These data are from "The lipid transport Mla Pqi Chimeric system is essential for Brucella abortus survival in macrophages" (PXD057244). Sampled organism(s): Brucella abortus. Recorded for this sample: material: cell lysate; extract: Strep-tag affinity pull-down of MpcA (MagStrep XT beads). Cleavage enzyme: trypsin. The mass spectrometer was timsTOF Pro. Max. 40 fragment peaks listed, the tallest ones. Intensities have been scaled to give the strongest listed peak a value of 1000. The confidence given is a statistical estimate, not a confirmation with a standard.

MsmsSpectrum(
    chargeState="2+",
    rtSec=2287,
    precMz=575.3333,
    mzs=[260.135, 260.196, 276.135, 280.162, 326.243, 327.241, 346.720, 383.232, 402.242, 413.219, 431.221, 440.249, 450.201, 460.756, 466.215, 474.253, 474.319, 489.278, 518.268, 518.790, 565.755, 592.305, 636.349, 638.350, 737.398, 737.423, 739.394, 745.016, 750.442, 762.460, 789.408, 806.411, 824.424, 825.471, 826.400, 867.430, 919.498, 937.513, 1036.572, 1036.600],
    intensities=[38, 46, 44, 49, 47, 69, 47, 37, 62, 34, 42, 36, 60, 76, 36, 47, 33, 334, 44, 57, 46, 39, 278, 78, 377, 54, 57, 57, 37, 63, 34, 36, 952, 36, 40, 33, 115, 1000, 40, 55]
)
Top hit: LVISMAGRFR, probability 90%
Modifications: none
Precursor mass error: +2.8 ppm
Share of listed intensity explained: 56%
From protein: RNA polymerase sigma-70 factor family protein (BruAb1_1748, Q57BB8)
Residues: 75-84
Fragment matches:
326.243 b3
518.790 y9²⁺
737.398 y6
806.411 y7-H2O
824.424 y7
919.498 y8-H2O
937.513 y8
1036.572 y9